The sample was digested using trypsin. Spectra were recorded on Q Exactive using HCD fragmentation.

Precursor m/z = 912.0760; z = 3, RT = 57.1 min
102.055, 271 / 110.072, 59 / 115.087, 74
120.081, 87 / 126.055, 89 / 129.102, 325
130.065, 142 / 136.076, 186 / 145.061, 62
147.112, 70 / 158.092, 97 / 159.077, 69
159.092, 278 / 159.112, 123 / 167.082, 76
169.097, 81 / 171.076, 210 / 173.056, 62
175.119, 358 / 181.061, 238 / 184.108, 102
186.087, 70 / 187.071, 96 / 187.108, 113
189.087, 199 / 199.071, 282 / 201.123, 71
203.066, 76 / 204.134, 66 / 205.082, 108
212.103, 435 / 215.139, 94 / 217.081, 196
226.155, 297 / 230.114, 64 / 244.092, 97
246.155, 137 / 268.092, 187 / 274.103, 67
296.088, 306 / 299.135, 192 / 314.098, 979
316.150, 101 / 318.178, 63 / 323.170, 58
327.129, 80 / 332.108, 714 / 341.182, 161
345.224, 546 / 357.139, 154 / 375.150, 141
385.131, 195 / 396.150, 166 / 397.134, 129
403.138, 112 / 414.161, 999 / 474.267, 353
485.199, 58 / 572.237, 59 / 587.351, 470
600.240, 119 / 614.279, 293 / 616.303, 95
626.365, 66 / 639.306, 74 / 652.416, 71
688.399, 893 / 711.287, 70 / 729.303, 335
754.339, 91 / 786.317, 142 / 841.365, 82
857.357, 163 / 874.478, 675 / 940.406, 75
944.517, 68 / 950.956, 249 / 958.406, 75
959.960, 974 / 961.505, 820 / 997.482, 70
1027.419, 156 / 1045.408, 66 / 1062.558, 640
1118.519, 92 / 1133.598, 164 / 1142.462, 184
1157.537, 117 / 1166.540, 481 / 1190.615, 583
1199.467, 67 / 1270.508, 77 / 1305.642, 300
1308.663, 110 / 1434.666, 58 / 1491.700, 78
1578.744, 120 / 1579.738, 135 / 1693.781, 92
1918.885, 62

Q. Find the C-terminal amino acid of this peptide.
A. It is arginine (R).

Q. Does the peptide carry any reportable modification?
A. Yes, it has deamidation on N15.

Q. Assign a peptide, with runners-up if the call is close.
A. ESDAPNSDPKDSGEN(+0.98)GATSWTLEGLR
Chance of being right: 99%

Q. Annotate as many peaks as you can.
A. 102.055 = a1, 145.061 = internal SG, 158.092 = y1-NH3, 159.077 = internal DA-CO, 159.092 = immonium W, 169.097 = internal AP, 173.056 = internal N(+0.98)G, 175.119 = y1, 184.108 = internal PN-CO, 187.071 = internal DA, 189.087 = a2, 199.071 = b2-H2O, 203.066 = internal SD, 212.103 = internal PN, 215.139 = internal TL, 217.081 = b2, 226.155 = internal PK, 230.114 = internal GAT, 244.092 = internal N(+0.98)GA, 274.103 = internal SDA, 299.135 = internal PNS, 314.098 = b3-H2O, 332.108 = b3, 341.182 = internal DPK, 345.224 = y3, 385.131 = b4-H2O, 414.161 = internal PNSD, 474.267 = y4, 587.351 = y5, 614.279 = internal PKDSGE, 639.306 = internal PNSDPK, 688.399 = y6, 874.478 = y7, 950.956 = y18-H2O++, 959.960 = y18++, 961.505 = y8, 1062.558 = y9, 1133.598 = y10, 1157.537 = y22-H2O++, 1166.540 = y22++, 1190.615 = y11, 1305.642 = y12, 1491.700 = y14, 1578.744 = y15, 1579.738 = y15 isotope

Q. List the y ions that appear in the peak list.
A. y1, y3, y4, y5, y6, y7, y8, y9, y10, y11, y12, y14, y15, y18 and y22.

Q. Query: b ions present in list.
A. b2 and b3.

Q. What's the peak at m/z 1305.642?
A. The m/z 1305.642 peak is y12, meaning the last 12 residues (NGATSWTLEGLR), charge 1+.